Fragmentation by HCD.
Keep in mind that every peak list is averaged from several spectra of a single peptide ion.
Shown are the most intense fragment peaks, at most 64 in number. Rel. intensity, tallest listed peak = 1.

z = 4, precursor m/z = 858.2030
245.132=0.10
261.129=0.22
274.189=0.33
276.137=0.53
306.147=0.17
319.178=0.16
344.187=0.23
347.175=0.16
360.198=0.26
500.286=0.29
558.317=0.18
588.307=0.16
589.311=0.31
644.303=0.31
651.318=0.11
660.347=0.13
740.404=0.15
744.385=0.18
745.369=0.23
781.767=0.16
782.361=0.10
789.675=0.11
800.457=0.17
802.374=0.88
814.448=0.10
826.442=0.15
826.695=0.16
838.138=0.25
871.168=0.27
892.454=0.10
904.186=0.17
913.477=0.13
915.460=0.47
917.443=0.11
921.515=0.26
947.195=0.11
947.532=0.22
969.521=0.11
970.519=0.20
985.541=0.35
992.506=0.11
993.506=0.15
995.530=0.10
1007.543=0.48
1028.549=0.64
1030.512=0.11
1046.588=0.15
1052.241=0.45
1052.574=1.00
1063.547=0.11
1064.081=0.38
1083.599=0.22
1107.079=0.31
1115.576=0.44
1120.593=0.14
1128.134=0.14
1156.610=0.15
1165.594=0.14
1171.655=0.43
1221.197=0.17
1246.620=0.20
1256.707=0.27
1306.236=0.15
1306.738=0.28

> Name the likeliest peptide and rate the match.
AGFAEDEVVAVSKLGDIEYREVPVEVKPEVR
Estimated confidence: very high, 99%

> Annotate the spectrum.
274.189 is y(2)+, 276.137 is b(3)+, 319.178 is a(4)+, 347.175 is b(4)+, 500.286 is y(4)+, 800.457 is y(13)++, 814.448 is y(21)+++, 838.138 is y(22)+++, 871.168 is y(23)+++, 904.186 is y(24)+++, 921.515 is y(15)++, 947.195 is y(25)+++, 947.532 is y(25)+++ iso1, 970.519 is y(16)-NH3++, 985.541 is y(26)+++, 1007.543 is y(17)++, 1028.549 is y(27)+++, 1052.241 is y(28)+++, 1052.574 is y(28)+++ iso1, 1064.081 is y(18)++, 1128.134 is y(19)++, 1171.655 is y(20)++, 1221.197 is y(21)++, 1256.707 is y(22)++, 1306.236 is y(23)++, 1306.738 is y(23)++ iso1

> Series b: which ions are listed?
b3 and b4.

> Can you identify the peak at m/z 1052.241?
The signal at m/z 1052.241 is annotated y(28)+++: the last 28 residues (AEDEVVAVSKLGDIEYREVPVEVKPEVR), charge 3+.

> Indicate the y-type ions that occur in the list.
y2, y4, y13, y15, y17, y18, y19, y20, y21, y22, y23, y24, y25, y26, y27 and y28.